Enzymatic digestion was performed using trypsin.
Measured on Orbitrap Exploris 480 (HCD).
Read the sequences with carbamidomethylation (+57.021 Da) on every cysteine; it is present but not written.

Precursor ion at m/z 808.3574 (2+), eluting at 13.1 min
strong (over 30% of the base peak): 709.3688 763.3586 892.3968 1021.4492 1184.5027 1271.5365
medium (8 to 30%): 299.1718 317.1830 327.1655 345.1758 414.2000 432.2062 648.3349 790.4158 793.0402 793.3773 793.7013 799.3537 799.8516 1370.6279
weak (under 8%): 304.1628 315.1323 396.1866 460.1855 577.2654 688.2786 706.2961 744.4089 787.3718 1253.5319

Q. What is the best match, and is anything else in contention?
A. TGSVSYEEN(deam)GSTVER - almost certain

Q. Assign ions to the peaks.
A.
m/z 304.1628: y2
m/z 648.3349: y6
m/z 763.3586: y7
m/z 892.3968: y8
m/z 1021.4492: y9
m/z 1184.5027: y10
m/z 1271.5365: y11
m/z 1370.6279: y12
m/z 345.1758: b4
m/z 432.2062: b5
m/z 1253.5319: y11-H2O
m/z 327.1655: b4-H2O
m/z 414.2000: b5-H2O
m/z 577.2654: b6-H2O
m/z 706.2961: b7-H2O
m/z 317.1830: a4
m/z 799.3537: p-H2O²⁺
m/z 799.8516: p-NH3²⁺

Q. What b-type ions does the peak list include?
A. b4 and b5.